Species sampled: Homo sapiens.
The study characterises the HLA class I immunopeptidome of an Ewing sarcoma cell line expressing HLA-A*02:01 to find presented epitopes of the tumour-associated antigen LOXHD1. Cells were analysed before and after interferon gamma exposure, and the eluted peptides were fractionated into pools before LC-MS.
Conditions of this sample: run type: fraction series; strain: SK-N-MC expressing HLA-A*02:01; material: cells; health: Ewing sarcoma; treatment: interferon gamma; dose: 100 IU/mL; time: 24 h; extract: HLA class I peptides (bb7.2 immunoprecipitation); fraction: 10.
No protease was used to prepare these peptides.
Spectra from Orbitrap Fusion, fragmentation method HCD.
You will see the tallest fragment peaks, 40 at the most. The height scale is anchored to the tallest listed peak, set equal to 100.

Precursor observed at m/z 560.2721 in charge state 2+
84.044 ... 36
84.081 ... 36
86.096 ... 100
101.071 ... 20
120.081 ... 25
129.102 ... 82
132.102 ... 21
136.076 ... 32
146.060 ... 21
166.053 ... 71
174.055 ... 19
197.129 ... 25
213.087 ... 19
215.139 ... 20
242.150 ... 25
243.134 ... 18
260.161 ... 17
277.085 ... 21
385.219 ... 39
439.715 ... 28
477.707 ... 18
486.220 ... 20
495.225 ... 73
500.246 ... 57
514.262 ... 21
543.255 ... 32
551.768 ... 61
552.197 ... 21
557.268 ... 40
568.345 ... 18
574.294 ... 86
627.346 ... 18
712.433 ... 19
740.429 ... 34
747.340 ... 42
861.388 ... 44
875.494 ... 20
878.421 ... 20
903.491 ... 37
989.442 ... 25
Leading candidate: QLLNVQEEM(ox)
ID confidence: moderate, 80%
Not ruled out: AQIIAAQEEM(ox), very weak, 5%
More than one peptide fits the precursor and some of the fragments.
Labelled peaks (top candidate):
imm E-H2O 84.044
imm L/I 86.096
a1 101.071
y1 166.053
b2 242.150
y2-H2O 277.085
internal-VQEE 486.220
precursor-NH3(2+) 551.768
y4 552.197
b5 568.345